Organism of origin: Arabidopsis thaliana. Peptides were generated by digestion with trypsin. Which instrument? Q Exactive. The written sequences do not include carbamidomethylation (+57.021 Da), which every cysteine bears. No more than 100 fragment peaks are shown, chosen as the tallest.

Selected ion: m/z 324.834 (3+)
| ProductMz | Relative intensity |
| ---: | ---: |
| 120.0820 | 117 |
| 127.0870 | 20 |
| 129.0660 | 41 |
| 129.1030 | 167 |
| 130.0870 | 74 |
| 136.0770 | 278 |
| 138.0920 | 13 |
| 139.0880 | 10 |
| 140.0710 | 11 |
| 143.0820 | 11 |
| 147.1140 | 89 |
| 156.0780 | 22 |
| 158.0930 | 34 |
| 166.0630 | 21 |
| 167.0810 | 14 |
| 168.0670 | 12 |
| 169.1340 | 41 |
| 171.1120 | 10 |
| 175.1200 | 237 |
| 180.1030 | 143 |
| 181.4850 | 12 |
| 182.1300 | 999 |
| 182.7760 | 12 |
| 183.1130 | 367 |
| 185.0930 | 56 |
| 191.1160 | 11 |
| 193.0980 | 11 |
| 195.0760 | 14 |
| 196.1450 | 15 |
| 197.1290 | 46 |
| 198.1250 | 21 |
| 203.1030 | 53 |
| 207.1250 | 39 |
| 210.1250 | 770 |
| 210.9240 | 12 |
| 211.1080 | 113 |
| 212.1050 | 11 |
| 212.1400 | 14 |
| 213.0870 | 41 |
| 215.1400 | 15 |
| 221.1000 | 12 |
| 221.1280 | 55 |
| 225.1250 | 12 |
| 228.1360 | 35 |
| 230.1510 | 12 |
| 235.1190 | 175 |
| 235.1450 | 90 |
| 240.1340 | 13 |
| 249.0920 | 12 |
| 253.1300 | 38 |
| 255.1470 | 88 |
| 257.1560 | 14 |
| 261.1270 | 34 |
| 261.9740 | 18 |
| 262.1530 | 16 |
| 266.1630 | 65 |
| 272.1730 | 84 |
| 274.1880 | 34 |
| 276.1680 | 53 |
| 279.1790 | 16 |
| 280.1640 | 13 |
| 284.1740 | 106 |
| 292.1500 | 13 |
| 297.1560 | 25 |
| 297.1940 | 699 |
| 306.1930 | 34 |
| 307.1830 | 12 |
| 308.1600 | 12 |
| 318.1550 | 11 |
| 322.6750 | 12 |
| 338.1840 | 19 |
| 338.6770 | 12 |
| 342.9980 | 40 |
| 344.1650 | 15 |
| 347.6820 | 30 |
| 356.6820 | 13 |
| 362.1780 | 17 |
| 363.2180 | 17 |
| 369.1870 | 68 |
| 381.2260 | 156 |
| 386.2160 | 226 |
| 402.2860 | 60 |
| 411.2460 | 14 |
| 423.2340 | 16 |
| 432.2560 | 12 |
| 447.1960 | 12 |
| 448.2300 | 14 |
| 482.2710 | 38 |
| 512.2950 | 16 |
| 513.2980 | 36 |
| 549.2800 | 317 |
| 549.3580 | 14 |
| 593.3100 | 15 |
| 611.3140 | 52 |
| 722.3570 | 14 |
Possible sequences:
1. LM(ox)TETPHK, probability 0.90
PTMs: oxidation on M2 | Elemental formula: C41H69N11O14S | Bonds covered: 6 of 7 | Precursor neutral mass: 971.480 Da
Assignments: 129.1030 (y1-H2O), 130.0870 (y1-NH3), 147.1140 (y1), 191.1160 (y3++), 197.1290 (b2-CH4SO), 261.1270 (b2), 266.1630 (y2-H2O), 284.1740 (y2), 297.1560 (y5-H2O++), 344.1650 (b3-H2O), 347.6820 (y6-H2O++), 356.6820 (y6++), 362.1780 (b3), 381.2260 (y3), 482.2710 (y4), 593.3100 (y5-H2O), 611.3140 (y5)